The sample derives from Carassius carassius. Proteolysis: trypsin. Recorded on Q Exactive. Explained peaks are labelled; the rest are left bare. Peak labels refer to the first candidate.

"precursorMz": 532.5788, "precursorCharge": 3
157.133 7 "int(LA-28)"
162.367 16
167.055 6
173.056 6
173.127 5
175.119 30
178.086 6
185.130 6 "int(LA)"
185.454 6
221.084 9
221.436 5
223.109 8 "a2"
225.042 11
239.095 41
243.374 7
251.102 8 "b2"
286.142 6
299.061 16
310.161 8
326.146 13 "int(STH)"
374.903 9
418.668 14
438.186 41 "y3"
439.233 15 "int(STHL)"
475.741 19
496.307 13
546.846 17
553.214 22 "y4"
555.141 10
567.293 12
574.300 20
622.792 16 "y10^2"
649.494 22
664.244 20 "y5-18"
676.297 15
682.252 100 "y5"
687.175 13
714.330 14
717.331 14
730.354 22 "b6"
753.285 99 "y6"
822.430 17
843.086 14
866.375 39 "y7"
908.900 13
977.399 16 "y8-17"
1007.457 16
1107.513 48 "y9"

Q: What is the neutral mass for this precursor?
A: 1594.715 Da, where the mass equals 3 times (m/z − 1.00728).

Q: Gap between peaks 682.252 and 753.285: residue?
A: Spacing 71.033 -> alanine (A), residue mass 71.037.

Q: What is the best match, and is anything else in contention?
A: YSTHLQLAEDC[Carbamidomethyl]MK (0.99)

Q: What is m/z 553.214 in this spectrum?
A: The signal at m/z 553.214 is annotated y4: the last 4 residues (DCMK), charge 1+.

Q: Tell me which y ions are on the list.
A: y3, y4, y5, y6, y7, y9 and y10.